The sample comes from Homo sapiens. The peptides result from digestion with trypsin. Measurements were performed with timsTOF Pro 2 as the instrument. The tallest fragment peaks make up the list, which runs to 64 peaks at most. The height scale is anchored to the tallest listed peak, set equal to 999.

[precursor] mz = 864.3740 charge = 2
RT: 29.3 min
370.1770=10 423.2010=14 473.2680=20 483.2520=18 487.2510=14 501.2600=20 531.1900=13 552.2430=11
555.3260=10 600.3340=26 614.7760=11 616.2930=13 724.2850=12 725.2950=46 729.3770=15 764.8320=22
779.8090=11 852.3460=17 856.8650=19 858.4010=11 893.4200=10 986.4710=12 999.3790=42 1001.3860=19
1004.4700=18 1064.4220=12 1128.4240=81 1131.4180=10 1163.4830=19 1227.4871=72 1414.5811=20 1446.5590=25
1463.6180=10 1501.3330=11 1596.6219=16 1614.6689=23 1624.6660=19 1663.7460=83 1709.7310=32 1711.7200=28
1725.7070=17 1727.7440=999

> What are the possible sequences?
ISGGSVVEM[+15.9949]QGDEM[+15.9949]TR, probability 99%

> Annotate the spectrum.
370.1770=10[unassigned] 423.2010=14[y3+] 473.2680=20[a6+] 483.2520=18[b6-H2O+] 487.2510=14[unassigned] 501.2600=20[b6+] 531.1900=13[unassigned] 552.2430=11[y4+]
555.3260=10[unassigned] 600.3340=26[b7+] 614.7760=11[unassigned] 616.2930=13[unassigned] 724.2850=12[y6+] 725.2950=46[unassigned] 729.3770=15[b8+] 764.8320=22[unassigned]
779.8090=11[unassigned] 852.3460=17[y7+] 856.8650=19[unassigned] 858.4010=11[b9-H2O+] 893.4200=10[unassigned] 986.4710=12[b10-H2O+] 999.3790=42[y8+] 1001.3860=19[unassigned]
1004.4700=18[b10+] 1064.4220=12[y9-CH4SO+] 1128.4240=81[y9+] 1131.4180=10[unassigned] 1163.4830=19[unassigned] 1227.4871=72[y10+] 1414.5811=20[unassigned] 1446.5590=25[unassigned]
1463.6180=10[unassigned] 1501.3330=11[unassigned] 1596.6219=16[unassigned] 1614.6689=23[y15+] 1624.6660=19[unassigned] 1663.7460=83[unassigned] 1709.7310=32[unassigned] 1711.7200=28[unassigned]
1725.7070=17[unassigned] 1727.7440=999[parent+]

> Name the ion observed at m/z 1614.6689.
Identity of m/z 1614.6689: y15+ - the last 15 residues (SGGSVVEMQGDEMTR), charge 1+.

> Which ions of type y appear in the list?
y3, y4, y6, y7, y8, y9, y10 and y15.

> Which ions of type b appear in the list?
b6, b7, b8 and b10.